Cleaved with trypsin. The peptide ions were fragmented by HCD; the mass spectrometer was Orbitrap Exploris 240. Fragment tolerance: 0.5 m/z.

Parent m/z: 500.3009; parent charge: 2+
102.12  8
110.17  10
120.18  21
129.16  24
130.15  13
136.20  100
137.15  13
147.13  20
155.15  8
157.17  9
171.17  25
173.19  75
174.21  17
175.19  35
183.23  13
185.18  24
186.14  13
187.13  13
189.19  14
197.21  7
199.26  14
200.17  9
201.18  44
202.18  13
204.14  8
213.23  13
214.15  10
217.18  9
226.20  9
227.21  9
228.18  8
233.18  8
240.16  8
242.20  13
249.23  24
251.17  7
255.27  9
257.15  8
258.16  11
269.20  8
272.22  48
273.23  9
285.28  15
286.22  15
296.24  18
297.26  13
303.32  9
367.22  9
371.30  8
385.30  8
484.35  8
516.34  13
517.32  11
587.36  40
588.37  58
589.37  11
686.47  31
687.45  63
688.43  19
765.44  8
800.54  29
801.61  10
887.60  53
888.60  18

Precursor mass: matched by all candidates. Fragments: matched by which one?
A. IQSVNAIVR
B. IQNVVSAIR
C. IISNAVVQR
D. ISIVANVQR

D.

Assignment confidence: confident, 99%
Fragment annotation: 157.17 is y1-H2O; 173.19 is a2; 175.19 is y1; 183.23 is b2-H2O; 201.18 is b2; 285.28 is y2-H2O; 286.22 is a3 or y2-NH3; 296.24 is b3-H2O; 303.32 is y2; 484.35 is b5; 516.34 is y4; 587.36 is y5; 686.47 is y6